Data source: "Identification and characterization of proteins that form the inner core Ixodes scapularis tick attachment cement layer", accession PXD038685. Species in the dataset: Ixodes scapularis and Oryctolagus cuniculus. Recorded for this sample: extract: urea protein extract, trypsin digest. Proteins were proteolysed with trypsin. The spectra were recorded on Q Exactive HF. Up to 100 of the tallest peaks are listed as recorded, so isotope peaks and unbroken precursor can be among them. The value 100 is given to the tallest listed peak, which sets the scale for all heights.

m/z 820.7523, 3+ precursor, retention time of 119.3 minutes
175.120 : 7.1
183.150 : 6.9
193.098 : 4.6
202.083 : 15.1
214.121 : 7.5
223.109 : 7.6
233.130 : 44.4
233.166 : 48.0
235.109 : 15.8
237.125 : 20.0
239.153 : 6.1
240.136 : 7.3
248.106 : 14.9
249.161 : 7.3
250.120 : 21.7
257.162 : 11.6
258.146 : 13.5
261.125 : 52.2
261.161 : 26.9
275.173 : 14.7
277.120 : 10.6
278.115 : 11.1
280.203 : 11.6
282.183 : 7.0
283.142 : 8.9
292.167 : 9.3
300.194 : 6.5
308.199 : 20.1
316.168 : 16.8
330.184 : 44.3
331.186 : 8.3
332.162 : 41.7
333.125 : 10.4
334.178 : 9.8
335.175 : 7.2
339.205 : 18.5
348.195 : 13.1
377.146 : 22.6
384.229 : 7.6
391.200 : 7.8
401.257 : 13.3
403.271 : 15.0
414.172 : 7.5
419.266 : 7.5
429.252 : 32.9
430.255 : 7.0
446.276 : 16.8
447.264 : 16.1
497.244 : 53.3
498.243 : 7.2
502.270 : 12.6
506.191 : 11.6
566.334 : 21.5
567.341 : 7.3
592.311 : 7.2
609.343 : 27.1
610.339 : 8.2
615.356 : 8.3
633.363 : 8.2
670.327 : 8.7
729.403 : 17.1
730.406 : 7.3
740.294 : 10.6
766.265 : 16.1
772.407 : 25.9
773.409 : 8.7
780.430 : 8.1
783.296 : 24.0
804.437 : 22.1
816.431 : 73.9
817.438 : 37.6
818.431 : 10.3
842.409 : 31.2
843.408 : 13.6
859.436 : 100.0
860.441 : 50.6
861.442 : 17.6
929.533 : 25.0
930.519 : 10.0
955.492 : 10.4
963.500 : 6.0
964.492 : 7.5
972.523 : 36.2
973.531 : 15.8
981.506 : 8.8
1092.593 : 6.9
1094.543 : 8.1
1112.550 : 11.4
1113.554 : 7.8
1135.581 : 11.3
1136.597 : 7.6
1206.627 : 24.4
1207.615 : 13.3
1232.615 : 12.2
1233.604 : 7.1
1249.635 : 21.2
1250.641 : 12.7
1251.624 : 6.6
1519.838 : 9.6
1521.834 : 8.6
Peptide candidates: {"IFSVLGYSNMVNYISYYK[Carbamyl]QK": "90%"}
Chemical formula: C115H170N26O32S
Monoisotopic mass: 2459.2195 Da
Precursor mass error: +6.3 ppm
Share of listed intensity explained: 46%
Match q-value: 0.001
Source protein: Putative vitellogenin-2 (A0A4D5RG15)
Location: 1335-1354
Protein's organism: Ixodes scapularis
Residues the ladder does not order: I1-F2, L5-Y7, S8-N9, Q19-K20
Peak identities:
y2 275.17
y3 446.28
y4 609.34
y5 772.41
y6 859.44
y7 972.52
y8 1135.58
y9 1249.64
b2 261.16
b3 348.20
b4 447.26
b7 780.43
b9 981.51
b10 1112.55
y2-H2O 257.16
y2-NH3 258.15
y4-NH3 592.31
y6-NH3 842.41
y7-NH3 955.49
y9-NH3 1232.62
b3-H2O 330.18
b4-H2O 429.25
b9-H2O 963.50
b9-NH3 964.49
b10-H2O 1094.54
a2 233.17
a4 419.27
SVL-H2O internal 282.18
SVL internal 300.19
FSV-H2O internal 316.17
SNM internal 333.13
FSV internal 334.18
NYI internal 391.20
SYY internal 414.17
b3-H2O iso1 331.19
b4-H2O iso1 430.26
y5 iso1 773.41
y6-NH3 iso1 843.41
y6 iso1 860.44
y6 iso2 861.44
y7 iso1 973.53
b10 iso1 1113.55
y9 iso1 1250.64